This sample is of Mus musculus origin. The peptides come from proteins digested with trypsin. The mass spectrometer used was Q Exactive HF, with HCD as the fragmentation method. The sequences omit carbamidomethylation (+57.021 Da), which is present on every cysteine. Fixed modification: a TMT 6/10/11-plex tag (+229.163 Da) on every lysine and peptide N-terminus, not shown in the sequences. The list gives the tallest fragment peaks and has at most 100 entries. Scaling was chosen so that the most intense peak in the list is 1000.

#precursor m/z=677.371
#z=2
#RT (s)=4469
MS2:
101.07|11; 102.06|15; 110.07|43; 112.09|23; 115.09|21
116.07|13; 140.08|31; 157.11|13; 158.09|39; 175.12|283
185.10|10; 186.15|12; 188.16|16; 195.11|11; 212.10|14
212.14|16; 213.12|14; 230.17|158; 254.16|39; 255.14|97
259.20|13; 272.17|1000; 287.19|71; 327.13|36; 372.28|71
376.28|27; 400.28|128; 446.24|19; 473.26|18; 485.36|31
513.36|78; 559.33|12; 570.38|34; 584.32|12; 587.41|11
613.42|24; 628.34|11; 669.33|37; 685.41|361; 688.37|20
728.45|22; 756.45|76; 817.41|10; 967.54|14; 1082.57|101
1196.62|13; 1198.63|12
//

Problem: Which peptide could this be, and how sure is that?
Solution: GLLGDAPNDPR (secure)

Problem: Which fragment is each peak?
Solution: 112.09 is imm R-NH3 | 157.11 is y1-H2O | 158.09 is y1-NH3 | 175.12 is y1 | 212.10 is internal PN | 230.17 is intact tag | 254.16 is y2-H2O | 255.14 is y2-NH3 | 259.20 is a1 | 272.17 is y2 | 287.19 is b1 | 327.13 is internal PND | 372.28 is a2 | 400.28 is b2 | 485.36 is a3 | 513.36 is b3 | 570.38 is b4 | 669.33 is y6 | 685.41 is b5 | 728.45 is a6 | 756.45 is b6 | 967.54 is b8 | 1082.57 is b9

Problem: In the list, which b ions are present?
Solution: b1, b2, b3, b4, b5, b6, b8 and b9.

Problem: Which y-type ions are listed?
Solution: y1, y2 and y6.

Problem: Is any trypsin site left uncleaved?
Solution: None.